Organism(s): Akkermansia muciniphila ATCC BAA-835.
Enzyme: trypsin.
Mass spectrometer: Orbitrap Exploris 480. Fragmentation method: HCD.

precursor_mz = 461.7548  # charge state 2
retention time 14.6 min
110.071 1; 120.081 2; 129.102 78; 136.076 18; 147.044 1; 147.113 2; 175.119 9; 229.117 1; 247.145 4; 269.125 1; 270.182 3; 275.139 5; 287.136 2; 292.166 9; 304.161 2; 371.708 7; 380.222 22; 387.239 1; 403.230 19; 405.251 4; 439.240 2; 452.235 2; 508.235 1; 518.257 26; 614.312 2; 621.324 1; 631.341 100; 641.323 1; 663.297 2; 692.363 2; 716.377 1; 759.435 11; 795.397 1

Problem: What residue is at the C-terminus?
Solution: The residue is arginine (R).

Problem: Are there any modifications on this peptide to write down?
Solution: Nope.

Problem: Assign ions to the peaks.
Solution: 175.12 y1 +R | 304.16 y2 +E | 403.23 y3 +V | 518.26 y4 +D | 631.34 y5 +L | 759.44 y6 +K | 380.22 y6++ | 292.17 b2 +YK | 405.25 b3 +L | 287.14 y2-NH3 | 614.31 y5-NH3 | 371.71 y6-NH3++ | 275.14 b2-NH3 | 387.24 b3-H2O | 229.12 LD internal | 136.08 imm Y

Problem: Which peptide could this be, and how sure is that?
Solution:
1) YKLDVER (0.99)